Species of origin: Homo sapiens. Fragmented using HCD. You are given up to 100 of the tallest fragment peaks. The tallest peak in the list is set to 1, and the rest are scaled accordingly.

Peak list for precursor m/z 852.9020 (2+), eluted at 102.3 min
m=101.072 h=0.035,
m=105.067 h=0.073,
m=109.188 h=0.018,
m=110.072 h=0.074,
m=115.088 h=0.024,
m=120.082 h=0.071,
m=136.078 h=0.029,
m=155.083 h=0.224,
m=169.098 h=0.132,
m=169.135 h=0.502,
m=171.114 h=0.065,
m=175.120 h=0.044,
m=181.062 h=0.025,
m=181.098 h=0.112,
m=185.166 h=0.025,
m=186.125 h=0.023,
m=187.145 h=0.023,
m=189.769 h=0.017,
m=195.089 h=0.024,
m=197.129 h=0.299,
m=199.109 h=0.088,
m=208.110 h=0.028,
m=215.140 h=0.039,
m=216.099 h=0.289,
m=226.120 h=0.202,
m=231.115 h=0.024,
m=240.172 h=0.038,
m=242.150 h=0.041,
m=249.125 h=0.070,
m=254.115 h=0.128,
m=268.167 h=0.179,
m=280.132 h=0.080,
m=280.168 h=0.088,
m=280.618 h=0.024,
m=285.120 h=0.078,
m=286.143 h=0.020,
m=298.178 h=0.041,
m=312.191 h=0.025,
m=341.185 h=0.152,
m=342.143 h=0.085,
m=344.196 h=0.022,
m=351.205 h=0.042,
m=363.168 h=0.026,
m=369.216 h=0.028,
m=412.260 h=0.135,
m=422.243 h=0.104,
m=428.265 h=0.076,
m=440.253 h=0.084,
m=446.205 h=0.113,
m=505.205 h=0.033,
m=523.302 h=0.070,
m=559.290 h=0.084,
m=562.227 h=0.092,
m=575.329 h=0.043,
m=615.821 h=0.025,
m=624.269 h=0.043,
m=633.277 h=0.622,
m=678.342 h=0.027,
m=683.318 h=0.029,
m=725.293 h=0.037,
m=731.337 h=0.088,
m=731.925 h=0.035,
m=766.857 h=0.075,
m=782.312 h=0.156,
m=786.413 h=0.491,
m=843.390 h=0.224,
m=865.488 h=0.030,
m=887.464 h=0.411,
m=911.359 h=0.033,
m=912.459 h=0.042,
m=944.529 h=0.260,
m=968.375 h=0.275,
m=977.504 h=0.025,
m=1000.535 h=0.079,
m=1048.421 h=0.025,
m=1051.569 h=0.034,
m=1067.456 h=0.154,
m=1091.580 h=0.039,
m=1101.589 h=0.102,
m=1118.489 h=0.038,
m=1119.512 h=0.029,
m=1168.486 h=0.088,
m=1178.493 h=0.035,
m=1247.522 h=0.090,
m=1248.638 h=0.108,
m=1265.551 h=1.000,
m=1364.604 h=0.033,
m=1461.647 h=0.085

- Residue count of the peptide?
  17 residues long.

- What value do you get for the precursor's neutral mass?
  1703.789 Da = 2 × (m/z − 1.00728).

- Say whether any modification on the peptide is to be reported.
  No, none.

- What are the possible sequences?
  ATAPVPTVGEGYGYGHE (prob. 0.99)

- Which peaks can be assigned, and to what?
  110.072 H immonium | 136.078 Y immonium | 155.083 b2-H2O | 169.098 internal AP | 169.135 internal PV-CO | 171.114 internal PT-CO | 181.098 internal PT-H2O | 195.089 internal GH | 197.129 internal PV | 199.109 internal PT | 226.120 b3-H2O | 268.167 internal APV | 280.168 internal VPT-H2O | 285.120 y2 | 286.143 internal VGE | 298.178 internal VPT | 341.185 b4 | 342.143 y3 | 369.216 internal TAPV | 422.243 b5-H2O | 440.253 b5 | 505.205 y4 | 562.227 y5 | 624.269 y12-H2O²⁺ | 633.277 y12²⁺ | 725.293 y6 | 731.337 y14²⁺ | 766.857 y15²⁺ | 782.312 y7 | 911.359 y8 | 968.375 y9 | 1067.456 y10 | 1168.486 y11 | 1247.522 y12-H2O | 1265.551 y12 | 1364.604 y13 | 1461.647 y14

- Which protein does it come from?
  RNA-binding protein 4 (RBM4, Q9BWF3), residues 314 to 330.

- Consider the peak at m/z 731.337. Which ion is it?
  It is y14²⁺ at m/z 731.337: the last 14 residues (PVPTVGEGYGYGHE), charge 2+.

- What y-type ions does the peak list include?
  y2, y3, y4, y5, y6, y7, y8, y9, y10, y11, y12, y13, y14 and y15.